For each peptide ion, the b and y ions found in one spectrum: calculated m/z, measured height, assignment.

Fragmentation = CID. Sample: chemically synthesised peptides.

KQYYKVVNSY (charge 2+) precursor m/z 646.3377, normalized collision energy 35
257.16 7 b2+
269.11 15 y2+
383.16 14 y3+
405.73 1 b6++
420.22 12 b3+
436.73 1 y7++
455.26 12 b7++
482.22 8 y4+
512.28 9 b8++
555.80 17 b9++
581.29 8 y5+
582.29 14 y9++
583.29 27 b4+
709.39 25 y6+
711.38 23 b5+
810.45 33 b6+
872.45 38 y7+
909.52 60 b7+
1023.56 15 b8+
1035.51 100 y8+
1110.59 2 b9+
1163.57 77 y9+

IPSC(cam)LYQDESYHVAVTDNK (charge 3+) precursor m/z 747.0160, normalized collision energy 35
261.16 31 y2+
288.65 1 y5++
298.18 4 b3+
373.71 1 y7++
376.18 6 y3+
442.24 11 y8++
458.21 10 b4+
477.23 11 y4+
523.77 6 y9++
567.28 14 y10++
571.29 6 b5+
576.30 10 y5+
631.80 24 y11++
647.34 44 y6+
689.32 11 y12++
734.35 10 b6+
753.35 6 y13++
796.86 28 b13++
832.37 18 b14++
834.88 12 y14++
862.41 6 b7+
881.91 8 b15++
883.46 11 y8+
891.42 19 y15++
932.43 3 b16++
971.44 14 y16++
977.44 19 b8+
989.95 100 b17++
1014.95 50 y17++
1046.53 3 y9+
1063.48 21 y18++
1106.48 10 b9+
1133.56 3 y10+
1193.51 3 b10+
1356.58 7 b11+
1377.63 1 y12+

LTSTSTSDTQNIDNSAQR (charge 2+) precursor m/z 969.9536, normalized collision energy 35
374.21 7 y3+
403.22 2 b4+
461.25 13 y4+
490.25 2 b5+
573.78 2 y10++
575.29 31 y5+
591.30 6 b6+
678.33 4 b7+
690.32 100 y6+
725.33 2 y13++
768.85 6 y14++
793.36 13 b8+
803.40 27 y7+
819.37 6 y15++
862.89 22 y16++
894.41 9 b9+
913.41 1 y17++
917.44 57 y8+
1022.46 9 b10+
1045.50 23 y9+
1136.51 10 b11+
1146.55 34 y10+
1249.59 30 b12+
1261.58 28 y11+
1348.61 41 y12+
1364.62 19 b13+
1449.66 23 y13+
1478.66 10 b14+
1536.69 21 y14+
1565.69 8 b15+
1636.73 2 b16+
1637.74 2 y15+
1724.77 3 y16+
1764.79 10 b17+